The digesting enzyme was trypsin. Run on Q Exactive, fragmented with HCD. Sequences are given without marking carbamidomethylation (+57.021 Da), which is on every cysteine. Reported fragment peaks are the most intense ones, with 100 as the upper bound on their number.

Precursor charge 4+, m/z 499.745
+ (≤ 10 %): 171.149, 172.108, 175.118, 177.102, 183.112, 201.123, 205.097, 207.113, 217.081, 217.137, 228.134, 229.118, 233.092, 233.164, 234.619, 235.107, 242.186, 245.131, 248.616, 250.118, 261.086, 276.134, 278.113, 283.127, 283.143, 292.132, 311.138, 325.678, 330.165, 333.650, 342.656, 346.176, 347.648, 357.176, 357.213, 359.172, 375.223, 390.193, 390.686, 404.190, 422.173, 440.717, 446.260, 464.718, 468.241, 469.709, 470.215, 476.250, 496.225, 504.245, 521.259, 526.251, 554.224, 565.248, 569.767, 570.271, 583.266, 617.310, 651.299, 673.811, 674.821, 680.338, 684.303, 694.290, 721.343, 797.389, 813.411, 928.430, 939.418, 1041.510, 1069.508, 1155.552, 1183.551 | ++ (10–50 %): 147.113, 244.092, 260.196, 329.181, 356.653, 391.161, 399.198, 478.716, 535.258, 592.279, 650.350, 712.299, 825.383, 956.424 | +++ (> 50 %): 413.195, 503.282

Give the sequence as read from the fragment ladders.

Precursor at m/z 499.745 and 4+, hence neutral mass 1994.951 Da.

We read the y series from the C-terminus, starting from water plus a proton (19.018):
y1 147.113: +128.095 = K
y2 260.196: +113.083 = L/I
y3 375.223: +115.027 = D
y4 446.260: +71.037 = A
y5 503.282: +57.022 = G
y6 650.350: +147.068 = F
y7 813.411: +163.061 = Y
From the last y ion up to MH+: 1182.55 = residues not identified by this step

Take a proton (1.007) as the start and read the b series from the N-terminus:
b? 496.225: +495.218 = residues not identified by this step
b? 712.299: +216.074 = maybe D + T, or E + S; order not shown
b? 825.383: +113.084 = L/I
b? 956.424: +131.041 = M
b? 1069.508: +113.084 = L/I
b? 1183.551: +114.043 = N

So far the sequence reads [gap 495.218][gap 216.074]LMLNYFGADLK, with masses in place of the unread parts. L is written for L/I.

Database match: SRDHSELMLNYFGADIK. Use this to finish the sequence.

495.218 = SRDH (calculated 495.219)
216.074 = SE (calculated 216.075)
Peptide mass: 1994.952 Da (calculated).

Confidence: very high
Labelled peaks:
y1+: 147.113
y2+: 260.196
y3+: 375.223
y4+: 446.260
y5+: 503.282
y6+: 650.350
y6++: 325.678
y7+: 813.411
b4+: 496.225
b4++: 248.616
b5++: 292.132
b6+: 712.299
b6++: 356.653
b7+: 825.383
b7++: 413.195
b8+: 956.424
b8++: 478.716
b9+: 1069.508
b9++: 535.258
b9+++: 357.176
b10+: 1183.551
b10++: 592.279
b11++: 673.811
y2-H2O+: 242.186
y3-H2O+: 357.213
b5-H2O+: 565.248
b5-H2O++: 283.127
b6-H2O+: 694.290
b6-H2O++: 347.648
b7-H2O++: 404.190
b8-H2O++: 469.709
b9-H2O++: 526.251
a6+: 684.303
a7+: 797.389
a8+: 928.430
a9+: 1041.510
a10+: 1155.552
int(FG-CO): 177.102
int(DI-CO): 201.123
int(FG): 205.097
int(SE): 217.081
int(LM-CO): 217.137
int(LN): 228.134
int(DI): 229.118
int(GAD): 244.092
int(LM): 245.131
int(NY-CO): 250.118
int(FGA): 276.134
int(NY): 278.113
int(YF-CO): 283.143
int(YF): 311.138
int(SEL): 330.165
int(MLN): 359.172
int(FGAD): 391.161
b8-H2O++ 13C: 470.215